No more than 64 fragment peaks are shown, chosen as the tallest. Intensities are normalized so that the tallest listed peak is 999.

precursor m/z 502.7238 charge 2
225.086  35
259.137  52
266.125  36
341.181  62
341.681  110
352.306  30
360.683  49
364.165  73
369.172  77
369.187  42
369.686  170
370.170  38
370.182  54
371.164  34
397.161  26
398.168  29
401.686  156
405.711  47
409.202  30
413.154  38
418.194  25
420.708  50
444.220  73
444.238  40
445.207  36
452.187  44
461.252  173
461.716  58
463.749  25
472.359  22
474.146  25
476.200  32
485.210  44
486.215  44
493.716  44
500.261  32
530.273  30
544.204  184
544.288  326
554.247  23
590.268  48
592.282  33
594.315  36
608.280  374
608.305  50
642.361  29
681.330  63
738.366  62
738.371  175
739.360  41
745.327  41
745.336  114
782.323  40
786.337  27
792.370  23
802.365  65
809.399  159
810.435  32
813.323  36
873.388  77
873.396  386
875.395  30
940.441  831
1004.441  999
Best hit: MAGHM[Oxidation]GQTR
Match probability: 0.99
PTMs: oxidation on M5
Error: +0.3 ppm
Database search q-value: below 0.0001
Organism: Brucella abortus
Neutral mass: 1003.433 Da
Order not shown by the fragments: G6-R9
Labelled peaks: 259.137 -> y2-17, 266.125 -> internal AGH, 364.165 -> y6-18^2, 369.172 -> a4, 369.686 -> y7-64^2, 397.161 -> b4, 401.686 -> y7^2, 444.220 -> y4-17, 461.252 -> y4, 493.716 -> prec-18^2, 544.204 -> b5, 544.288 -> y5-64, 590.268 -> y5-18, 608.280 -> y5, 738.366 -> y7-64, 745.336 -> y6, 802.365 -> y7, 809.399 -> y8-64, 873.396 -> y8, 1004.441 -> prec

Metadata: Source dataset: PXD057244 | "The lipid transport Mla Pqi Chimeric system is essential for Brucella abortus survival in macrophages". The sample derives from Brucella abortus. Conditions of this sample: material: cell lysate; extract: Strep-tag affinity pull-down of MpcA (MagStrep XT beads). The digest was prepared with trypsin. Run on timsTOF Pro.